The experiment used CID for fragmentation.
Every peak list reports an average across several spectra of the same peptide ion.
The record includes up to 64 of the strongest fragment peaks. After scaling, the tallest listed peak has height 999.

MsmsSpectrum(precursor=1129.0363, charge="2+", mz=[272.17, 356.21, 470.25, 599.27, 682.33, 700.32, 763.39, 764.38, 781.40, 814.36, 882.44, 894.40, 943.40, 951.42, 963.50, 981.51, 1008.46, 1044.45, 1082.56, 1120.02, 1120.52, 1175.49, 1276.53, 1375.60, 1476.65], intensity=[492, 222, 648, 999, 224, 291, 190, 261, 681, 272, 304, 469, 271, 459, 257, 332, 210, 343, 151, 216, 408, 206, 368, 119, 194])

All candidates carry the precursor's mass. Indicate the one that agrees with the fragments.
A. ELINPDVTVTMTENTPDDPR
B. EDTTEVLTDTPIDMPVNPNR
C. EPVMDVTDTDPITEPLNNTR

A, namely ELINPDVTVTMTENTPDDPR.

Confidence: near certain, 99%
Fragment annotation: y2 (272.17) | b3 (356.21) | b4 (470.25) | y5 (599.27) | b6 (682.33) | y6 (700.32) | b7-H2O (763.39) | b7-NH3 (764.38) | b7 (781.40) | y7 (814.36) | b8 (882.44) | y16^2+ (894.40) | y8 (943.40) | y17^2+ (951.42) | b9-H2O (963.50) | b9 (981.51) | y9 (1044.45) | b10 (1082.56) | parent-H2O^2+ (1120.02) | parent-NH3^2+ (1120.52) | y10 (1175.49) | y11 (1276.53) | y12 (1375.60) | y13 (1476.65)